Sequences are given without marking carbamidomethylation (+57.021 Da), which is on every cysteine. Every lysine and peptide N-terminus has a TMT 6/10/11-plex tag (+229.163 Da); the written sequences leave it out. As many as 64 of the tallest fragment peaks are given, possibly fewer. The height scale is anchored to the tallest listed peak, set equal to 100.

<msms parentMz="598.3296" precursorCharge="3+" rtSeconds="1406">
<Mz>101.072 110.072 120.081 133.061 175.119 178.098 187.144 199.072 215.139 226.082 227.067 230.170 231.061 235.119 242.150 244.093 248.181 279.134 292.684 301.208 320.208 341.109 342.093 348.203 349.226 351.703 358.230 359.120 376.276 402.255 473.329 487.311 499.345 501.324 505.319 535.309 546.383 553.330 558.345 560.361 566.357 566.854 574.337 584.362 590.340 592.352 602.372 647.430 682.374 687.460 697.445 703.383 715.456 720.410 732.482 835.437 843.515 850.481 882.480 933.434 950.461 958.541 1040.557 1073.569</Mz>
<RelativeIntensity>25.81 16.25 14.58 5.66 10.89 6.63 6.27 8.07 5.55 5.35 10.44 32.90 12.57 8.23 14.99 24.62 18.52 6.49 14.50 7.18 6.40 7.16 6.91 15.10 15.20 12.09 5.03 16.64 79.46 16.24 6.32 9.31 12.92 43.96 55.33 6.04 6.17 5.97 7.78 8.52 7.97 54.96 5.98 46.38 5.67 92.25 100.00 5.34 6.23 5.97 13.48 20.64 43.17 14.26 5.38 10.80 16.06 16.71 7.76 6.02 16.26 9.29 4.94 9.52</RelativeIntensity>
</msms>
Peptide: ATVTLQDDQSEK, almost certain
Modifications: only the fixed ones | Chemical formula: C70[13C]8H131N17[15N]2O28 | Precursor mass error: +2.8 ppm | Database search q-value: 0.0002 | Protein: GAF domain-containing protein (DQK91_03645, A0A6P1ZNC3) | Position in protein: 46-57 | Species: Oceanidesulfovibrio marinus | Observed mass: 1791.967 Da | Order not fixed by the main ion series: none
Assigned peaks: 376.276: y1; 505.319: y2; 592.352: y3; 720.410: y4; 835.437: y5; 950.461: y6; 301.208: b1; 402.255: b2; 501.324: b3; 602.372: b4; 715.456: b5; 843.515: b6; 958.541: b7; 1073.569: b8; 487.311: y2-18; 574.337: y3-18; 703.383: y4-17; 351.703: y4-18^2; 933.434: y6-17; 584.362: b4-18; 697.445: b5-18; 473.329: a3; 687.460: a5; 187.144: TL-28 internal; 215.139: TL internal; 231.061: DD internal; 242.150: LQ internal; 244.093: QD internal; 359.120: QDD internal; 101.072: imm. Q; 230.170: whole tag

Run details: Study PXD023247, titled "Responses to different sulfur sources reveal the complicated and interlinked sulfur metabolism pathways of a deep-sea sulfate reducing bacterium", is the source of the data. Organism(s): Oceanidesulfovibrio marinus. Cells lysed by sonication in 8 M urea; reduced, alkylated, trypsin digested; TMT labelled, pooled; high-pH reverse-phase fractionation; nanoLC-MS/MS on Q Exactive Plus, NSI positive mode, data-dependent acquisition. Cleavage enzyme: trypsin. The instrument in this experiment was Q Exactive Plus; ions were fragmented by HCD.